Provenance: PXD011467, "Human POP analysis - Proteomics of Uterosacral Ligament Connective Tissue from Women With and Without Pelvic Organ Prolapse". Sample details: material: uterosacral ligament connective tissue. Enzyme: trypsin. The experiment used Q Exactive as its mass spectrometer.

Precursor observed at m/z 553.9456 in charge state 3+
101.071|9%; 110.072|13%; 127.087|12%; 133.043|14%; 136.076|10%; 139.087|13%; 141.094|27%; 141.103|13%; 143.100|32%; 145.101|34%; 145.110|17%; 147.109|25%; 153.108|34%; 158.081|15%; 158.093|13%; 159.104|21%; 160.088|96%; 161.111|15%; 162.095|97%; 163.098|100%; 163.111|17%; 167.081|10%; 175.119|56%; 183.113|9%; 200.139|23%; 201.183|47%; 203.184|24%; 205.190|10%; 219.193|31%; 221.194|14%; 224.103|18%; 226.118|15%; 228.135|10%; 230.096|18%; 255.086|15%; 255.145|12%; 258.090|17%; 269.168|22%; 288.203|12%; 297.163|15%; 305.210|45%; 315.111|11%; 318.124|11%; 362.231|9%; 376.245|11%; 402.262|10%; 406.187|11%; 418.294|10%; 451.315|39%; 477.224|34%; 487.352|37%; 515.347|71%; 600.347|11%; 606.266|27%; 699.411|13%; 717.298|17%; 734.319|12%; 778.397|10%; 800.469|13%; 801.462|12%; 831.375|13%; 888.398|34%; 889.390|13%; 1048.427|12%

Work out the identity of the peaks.
101.071 = Imm-Q | 133.043 = Imm-C(cam) | 158.093 = y(1)-NH3 | 175.119 = y(1) | 305.210 = cleaved tag | 315.111 = int. PC[+57.0215]G | 318.124 = y(2)-NH3 | 402.262 = b(1) | 406.187 = y(3) | 477.224 = y(4) | 487.352 = a(2) | 515.347 = b(2) | 606.266 = y(5) | 717.298 = y(6)-NH3 | 734.319 = y(6) | 831.375 = y(7) | 888.398 = y(8) | 1048.427 = y(9)

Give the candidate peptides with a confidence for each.
1. [+304.2054]-PLPC[+57.0215]GPQEAAC[+57.0215]R (prob. 99%)

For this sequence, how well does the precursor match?
Calculated m/z 553.9465 implies an error of -1.6 ppm.

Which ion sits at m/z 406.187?
Peak at m/z 406.187, assigned y(3): the last 3 residues (ACR), charge 1+.